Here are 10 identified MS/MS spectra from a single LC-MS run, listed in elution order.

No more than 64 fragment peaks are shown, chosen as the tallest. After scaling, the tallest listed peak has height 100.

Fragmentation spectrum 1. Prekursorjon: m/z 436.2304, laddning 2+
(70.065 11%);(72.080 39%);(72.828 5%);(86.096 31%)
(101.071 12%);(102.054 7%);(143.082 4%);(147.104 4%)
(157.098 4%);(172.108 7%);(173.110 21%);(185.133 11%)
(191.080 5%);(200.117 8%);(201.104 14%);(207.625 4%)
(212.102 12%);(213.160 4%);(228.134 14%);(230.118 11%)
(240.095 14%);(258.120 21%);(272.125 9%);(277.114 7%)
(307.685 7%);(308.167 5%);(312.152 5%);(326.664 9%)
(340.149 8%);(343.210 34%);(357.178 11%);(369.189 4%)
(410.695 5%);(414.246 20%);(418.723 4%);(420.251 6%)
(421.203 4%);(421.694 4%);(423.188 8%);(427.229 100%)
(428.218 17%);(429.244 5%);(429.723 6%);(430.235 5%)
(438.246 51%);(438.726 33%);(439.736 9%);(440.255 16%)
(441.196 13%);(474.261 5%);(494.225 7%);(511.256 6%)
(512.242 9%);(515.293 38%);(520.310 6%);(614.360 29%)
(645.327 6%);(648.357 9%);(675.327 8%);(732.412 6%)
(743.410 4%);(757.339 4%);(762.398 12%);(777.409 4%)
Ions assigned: {"y3": 343.210, "y4": 414.246, "y4++": 207.625, "y5": 515.293, "y6": 614.360, "y6++": 307.685, "y7": 743.410, "b3": 357.178, "b2-H2O": 240.095, "b3-NH3": 340.149, "b4-NH3": 441.196, "b5-H2O": 511.256, "b5-NH3": 512.242, "a1": 101.071, "a2": 230.118, "parent-H2O++": 427.229, "imm. P": 70.065, "imm. V": 72.080, "imm. E": 102.054}
Rank 1: QEVTAPAR (99%)
Order taken from the database: P6-R8

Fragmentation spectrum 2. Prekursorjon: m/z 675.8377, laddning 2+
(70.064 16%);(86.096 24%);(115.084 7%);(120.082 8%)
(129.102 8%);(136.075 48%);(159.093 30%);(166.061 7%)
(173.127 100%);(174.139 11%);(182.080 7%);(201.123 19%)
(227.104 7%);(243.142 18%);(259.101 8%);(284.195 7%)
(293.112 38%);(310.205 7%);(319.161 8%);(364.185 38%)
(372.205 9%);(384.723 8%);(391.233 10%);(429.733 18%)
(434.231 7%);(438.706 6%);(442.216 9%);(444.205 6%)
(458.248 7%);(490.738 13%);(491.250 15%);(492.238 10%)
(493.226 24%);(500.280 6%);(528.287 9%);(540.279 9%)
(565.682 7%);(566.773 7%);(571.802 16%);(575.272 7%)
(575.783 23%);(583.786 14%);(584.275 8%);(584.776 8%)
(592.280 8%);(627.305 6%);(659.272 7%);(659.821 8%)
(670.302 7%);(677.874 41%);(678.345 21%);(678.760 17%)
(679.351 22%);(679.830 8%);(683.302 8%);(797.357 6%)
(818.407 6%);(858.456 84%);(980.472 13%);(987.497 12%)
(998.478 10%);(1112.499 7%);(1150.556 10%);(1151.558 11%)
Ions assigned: {"y4": 434.231, "y8": 858.456, "y8++": 429.733, "y9": 987.497, "y10": 1150.556, "y10++": 575.783, "b2": 201.123, "b3": 364.185, "b4": 493.226, "y1-H2O": 129.102, "y7-H2O++": 372.205, "y10-H2O++": 566.773, "a2": 173.127, "internal-EP": 227.104, "internal-YE": 293.112, "imm. P": 70.064, "imm. L/I": 86.096, "imm. Y": 136.075, "y10 13C": 1151.558}
Rank 1: SLYEPDLVDTAK (90%)
Order taken from the database: S1-L2, P5-V8, D9-K12

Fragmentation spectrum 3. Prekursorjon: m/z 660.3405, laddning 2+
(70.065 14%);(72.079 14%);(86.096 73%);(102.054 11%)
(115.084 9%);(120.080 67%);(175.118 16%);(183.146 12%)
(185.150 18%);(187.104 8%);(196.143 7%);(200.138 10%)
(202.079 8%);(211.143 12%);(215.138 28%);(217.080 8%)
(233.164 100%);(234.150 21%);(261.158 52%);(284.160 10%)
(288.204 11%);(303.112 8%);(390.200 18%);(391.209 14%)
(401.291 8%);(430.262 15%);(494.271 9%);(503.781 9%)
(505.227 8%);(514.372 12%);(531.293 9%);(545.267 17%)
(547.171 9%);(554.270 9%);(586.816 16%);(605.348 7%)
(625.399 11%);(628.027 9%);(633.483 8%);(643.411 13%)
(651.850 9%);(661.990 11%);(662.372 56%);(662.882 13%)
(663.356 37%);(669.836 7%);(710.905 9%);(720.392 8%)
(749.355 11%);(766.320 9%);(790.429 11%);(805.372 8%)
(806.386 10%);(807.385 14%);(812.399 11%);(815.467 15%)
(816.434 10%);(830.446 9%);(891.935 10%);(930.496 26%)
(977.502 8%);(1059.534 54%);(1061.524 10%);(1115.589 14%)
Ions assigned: {"y1": 175.118, "y2": 288.204, "y3": 401.291, "y4": 514.372, "y5": 643.411, "y7": 815.467, "y8": 930.496, "y9": 1059.534, "y10++": 586.816, "b2": 261.158, "b3": 390.200, "b4": 505.227, "y5-H2O": 625.399, "a2": 233.164, "imm. L/I": 86.096, "imm. E": 102.054, "imm. F": 120.080}
Rank 1: FLEDGDEIILR (99%)
Order taken from the database: G5-D6

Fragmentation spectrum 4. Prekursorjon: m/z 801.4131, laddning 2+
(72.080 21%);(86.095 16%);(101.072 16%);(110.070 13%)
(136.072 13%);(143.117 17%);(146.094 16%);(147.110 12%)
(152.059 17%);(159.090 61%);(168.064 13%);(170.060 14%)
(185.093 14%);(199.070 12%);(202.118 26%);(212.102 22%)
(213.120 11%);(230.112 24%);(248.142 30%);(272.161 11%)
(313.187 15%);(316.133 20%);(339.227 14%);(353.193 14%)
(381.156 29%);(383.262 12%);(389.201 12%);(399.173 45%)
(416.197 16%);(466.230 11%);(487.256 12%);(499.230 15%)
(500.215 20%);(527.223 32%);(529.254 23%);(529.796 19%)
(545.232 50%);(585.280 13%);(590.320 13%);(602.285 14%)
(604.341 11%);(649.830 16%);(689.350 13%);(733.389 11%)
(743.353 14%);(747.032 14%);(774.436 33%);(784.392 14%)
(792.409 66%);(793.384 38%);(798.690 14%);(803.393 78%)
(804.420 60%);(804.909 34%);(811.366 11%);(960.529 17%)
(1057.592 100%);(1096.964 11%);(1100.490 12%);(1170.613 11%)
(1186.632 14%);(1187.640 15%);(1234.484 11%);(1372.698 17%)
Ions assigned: {"y1": 147.110, "y5": 590.320, "y7": 774.436, "y9": 960.529, "y10": 1057.592, "y11": 1186.632, "y12": 1372.698, "b2": 230.112, "b3": 416.197, "b4": 545.232, "b2-H2O": 212.102, "b3-NH3": 399.173, "b4-H2O": 527.223, "b7-NH3": 811.366, "a1": 101.072, "a2": 202.118, "parent-H2O++": 792.409, "internal-PS": 185.093, "internal-WEPS": 500.215, "imm. V": 72.080, "imm. L/I": 86.095, "imm. W": 159.090, "y11 13C": 1187.640}
Rank 1: QTWEPSVALDLNTK (90%)
Order taken from the database: Q1-T2, S6-V7, A8-L9, D10-T13

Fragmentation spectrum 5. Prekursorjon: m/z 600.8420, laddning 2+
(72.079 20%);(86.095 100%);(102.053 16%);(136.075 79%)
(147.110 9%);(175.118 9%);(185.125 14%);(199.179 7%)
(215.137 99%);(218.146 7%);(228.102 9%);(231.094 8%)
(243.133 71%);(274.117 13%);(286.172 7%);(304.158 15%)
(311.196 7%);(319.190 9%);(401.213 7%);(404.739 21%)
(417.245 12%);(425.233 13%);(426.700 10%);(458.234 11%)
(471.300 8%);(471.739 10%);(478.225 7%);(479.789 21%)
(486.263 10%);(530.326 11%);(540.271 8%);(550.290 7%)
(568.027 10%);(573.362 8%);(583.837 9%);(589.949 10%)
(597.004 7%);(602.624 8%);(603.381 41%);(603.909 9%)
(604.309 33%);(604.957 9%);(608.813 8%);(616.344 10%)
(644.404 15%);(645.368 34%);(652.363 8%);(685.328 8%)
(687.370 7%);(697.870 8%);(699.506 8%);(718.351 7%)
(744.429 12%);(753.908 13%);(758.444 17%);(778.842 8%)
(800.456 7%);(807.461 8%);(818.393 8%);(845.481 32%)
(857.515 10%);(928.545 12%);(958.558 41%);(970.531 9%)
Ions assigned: {"y1": 175.118, "y2": 304.158, "y3": 417.245, "y4": 530.326, "y5": 645.368, "y6": 758.444, "y7": 845.481, "y8": 958.558, "y8++": 479.789, "b2": 243.133, "b4-H2O": 425.233, "a2": 215.137, "imm. L/I": 86.095}
Rank 1: LELSLDLLER (99%)
Order taken from the database: L1-E2

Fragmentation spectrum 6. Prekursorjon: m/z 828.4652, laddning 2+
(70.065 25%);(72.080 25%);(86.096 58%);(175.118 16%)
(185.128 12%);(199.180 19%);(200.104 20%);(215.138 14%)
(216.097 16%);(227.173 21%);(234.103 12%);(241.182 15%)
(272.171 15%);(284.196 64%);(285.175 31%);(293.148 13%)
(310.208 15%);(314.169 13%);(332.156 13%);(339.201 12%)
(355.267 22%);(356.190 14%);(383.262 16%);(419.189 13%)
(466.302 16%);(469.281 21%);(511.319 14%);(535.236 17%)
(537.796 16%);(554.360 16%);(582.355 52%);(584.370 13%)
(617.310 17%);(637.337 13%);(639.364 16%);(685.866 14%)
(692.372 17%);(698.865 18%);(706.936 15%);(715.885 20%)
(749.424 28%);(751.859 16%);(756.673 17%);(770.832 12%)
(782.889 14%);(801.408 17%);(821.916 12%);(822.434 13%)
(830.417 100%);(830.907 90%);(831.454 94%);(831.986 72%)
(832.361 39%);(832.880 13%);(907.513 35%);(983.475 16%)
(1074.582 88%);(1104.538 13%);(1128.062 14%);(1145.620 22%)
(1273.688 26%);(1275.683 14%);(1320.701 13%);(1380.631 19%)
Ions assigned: {"y7": 749.424, "y10": 1074.582, "y10++": 537.796, "y11": 1145.620, "y12": 1273.688, "y12++": 637.337, "b2": 227.173, "b3": 284.196, "b4": 383.262, "b5": 511.319, "b6": 582.355, "b9": 907.513, "y8-NH3": 831.454, "a2": 199.180, "a4": 355.267, "a6": 554.360, "internal-PSF": 332.156, "internal-GVQA": 356.190, "imm. P": 70.065, "imm. V": 72.080, "imm. L/I": 86.096}
Rank 1: LLGVQAPEVPSFASLK (90%)
Order taken from the database: P7-V9, P10-K16

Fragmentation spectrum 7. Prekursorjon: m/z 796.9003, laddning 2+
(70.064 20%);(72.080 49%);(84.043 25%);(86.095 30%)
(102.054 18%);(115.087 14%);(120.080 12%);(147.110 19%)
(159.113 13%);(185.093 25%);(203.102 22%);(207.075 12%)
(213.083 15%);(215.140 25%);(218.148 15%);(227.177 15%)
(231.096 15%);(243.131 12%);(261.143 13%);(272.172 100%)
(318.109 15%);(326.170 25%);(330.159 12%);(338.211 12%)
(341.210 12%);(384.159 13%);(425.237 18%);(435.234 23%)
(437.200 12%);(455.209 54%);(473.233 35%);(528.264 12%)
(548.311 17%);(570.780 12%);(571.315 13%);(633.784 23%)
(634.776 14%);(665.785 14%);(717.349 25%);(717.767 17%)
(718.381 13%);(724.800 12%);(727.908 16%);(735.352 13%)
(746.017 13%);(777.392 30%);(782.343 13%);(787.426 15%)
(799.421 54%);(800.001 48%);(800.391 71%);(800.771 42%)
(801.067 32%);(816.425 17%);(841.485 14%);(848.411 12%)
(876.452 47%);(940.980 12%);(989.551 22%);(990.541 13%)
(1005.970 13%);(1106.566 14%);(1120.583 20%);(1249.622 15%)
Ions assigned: {"y2": 272.172, "y3": 435.234, "y4": 548.311, "y6": 777.392, "y7": 876.452, "y8": 989.551, "y9": 1120.583, "y10": 1249.622, "b2": 231.096, "b4": 473.233, "b6": 717.349, "b7": 816.425, "b2-H2O": 213.083, "b3-H2O": 326.170, "b4-H2O": 455.209, "a1": 102.054, "a2": 203.102, "internal-TL": 215.140, "imm. P": 70.064, "imm. V": 72.080, "imm. E-H2O": 84.043, "imm. L/I": 86.095}
Rank 1: ETLEMIVNDLYPR (99%)
Order taken from the database: E1-T2, N8-D9, P12-R13

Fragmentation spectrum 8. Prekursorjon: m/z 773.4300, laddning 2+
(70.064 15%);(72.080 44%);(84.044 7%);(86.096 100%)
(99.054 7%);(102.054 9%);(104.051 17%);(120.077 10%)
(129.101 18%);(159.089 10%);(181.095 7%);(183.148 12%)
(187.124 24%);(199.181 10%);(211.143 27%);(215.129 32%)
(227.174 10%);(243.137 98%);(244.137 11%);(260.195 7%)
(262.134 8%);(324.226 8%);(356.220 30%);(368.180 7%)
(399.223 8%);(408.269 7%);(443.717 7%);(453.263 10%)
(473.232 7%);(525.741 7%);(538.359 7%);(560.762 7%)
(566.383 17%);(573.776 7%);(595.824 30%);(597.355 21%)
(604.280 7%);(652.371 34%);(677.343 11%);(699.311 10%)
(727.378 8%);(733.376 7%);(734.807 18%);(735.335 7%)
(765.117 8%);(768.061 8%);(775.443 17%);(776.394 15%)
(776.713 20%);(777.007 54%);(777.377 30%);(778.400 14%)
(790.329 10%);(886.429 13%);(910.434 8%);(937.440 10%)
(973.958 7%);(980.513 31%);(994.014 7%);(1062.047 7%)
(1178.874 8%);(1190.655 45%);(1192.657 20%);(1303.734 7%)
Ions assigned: {"y2": 260.195, "y8": 980.513, "y10": 1190.655, "y10++": 595.824, "y11": 1303.734, "y11++": 652.371, "b2": 243.137, "b3": 356.220, "b4": 453.263, "y1-H2O": 129.101, "internal-LP-CO": 183.148, "internal-LP": 211.143, "internal-LPL": 324.226, "imm. P": 70.064, "imm. V": 72.080, "imm. E-H2O": 84.044, "imm. L/I": 86.096, "imm. E": 102.054, "imm. M": 104.051}
Rank 1: LELPLPTYEMVLK (90%)
Order taken from the database: L1-E2, P6-V11, L12-K13

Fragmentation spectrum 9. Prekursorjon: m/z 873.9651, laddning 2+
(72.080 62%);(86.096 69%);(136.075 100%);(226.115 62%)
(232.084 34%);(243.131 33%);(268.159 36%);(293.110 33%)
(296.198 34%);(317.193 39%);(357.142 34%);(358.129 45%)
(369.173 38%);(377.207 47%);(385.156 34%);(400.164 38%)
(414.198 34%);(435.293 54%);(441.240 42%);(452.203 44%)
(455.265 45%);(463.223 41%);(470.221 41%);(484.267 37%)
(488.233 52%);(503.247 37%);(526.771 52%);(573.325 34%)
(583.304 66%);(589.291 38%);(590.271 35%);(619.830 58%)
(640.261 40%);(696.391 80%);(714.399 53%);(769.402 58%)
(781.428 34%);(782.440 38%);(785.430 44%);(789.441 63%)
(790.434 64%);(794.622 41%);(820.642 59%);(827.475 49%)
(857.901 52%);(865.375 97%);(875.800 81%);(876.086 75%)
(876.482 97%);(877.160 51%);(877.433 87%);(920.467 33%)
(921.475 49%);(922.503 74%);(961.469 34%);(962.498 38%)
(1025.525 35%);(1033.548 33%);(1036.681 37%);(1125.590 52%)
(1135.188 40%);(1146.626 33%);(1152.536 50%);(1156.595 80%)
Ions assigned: {"y3": 377.207, "y7": 789.441, "y8": 920.467, "y9": 1033.548, "y10": 1146.626, "b5": 488.233, "b7": 714.399, "b8": 827.475, "b4-H2O": 357.142, "b5-H2O": 470.221, "b6-H2O": 583.304, "b7-H2O": 696.391, "imm. L/I": 86.096}
Rank 1: SASELLLLMGELLTEK (90%)
Order taken from the database: S1-L5, G10-L13, T14-K16

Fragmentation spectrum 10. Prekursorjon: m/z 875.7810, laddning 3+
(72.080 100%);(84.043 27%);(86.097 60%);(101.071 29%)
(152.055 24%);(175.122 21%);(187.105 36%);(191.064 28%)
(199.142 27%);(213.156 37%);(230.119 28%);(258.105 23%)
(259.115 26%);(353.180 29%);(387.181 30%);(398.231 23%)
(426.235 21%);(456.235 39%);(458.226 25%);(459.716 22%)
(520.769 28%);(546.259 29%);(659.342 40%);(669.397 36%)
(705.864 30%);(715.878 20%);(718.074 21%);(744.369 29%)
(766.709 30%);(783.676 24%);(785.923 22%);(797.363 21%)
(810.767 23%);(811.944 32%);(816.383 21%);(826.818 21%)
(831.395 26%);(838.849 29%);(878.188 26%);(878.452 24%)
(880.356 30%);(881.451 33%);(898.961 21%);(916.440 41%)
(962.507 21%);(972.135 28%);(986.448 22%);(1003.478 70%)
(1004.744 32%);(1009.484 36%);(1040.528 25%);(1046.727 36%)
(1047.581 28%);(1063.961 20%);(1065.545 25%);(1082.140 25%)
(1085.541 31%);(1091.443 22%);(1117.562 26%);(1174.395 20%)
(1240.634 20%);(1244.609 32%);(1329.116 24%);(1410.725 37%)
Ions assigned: {"y5": 546.259, "y6": 659.342, "y8": 916.440, "y9": 1003.478, "y11": 1244.609, "b4": 387.181, "b10": 1040.528, "y9-NH3": 986.448, "internal-DAA": 258.105, "imm. V": 72.080, "imm. E-H2O": 84.043, "imm. L/I": 86.097, "imm. Q": 101.071}
Rank 1: GTEVVQQAVQVIEQISQELNDAAR (90%)
Order taken from the database: G1-V4, V5-Q10, V11-E13, Q14-I15, Q17-E18, N20-R24

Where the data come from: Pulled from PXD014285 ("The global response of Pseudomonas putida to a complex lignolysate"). Species sampled: Pseudomonas putida KT2440. Pseudomonas putida KT2440 was grown on a lignin-derived liquor from sorghum biomass (BCD liquor) and on a model aromatic compound to compare global protein responses. Proteomics of cell pellets was compared across culture conditions and growth times. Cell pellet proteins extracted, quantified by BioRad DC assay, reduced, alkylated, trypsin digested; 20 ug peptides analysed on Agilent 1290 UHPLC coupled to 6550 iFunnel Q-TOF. Conditions of this sample: strain: KT2440; material: cell pellet; time: 10 hours. The protease used was trypsin. The peptides were measured on 6550 iFunnel Q-TOF LC/MS.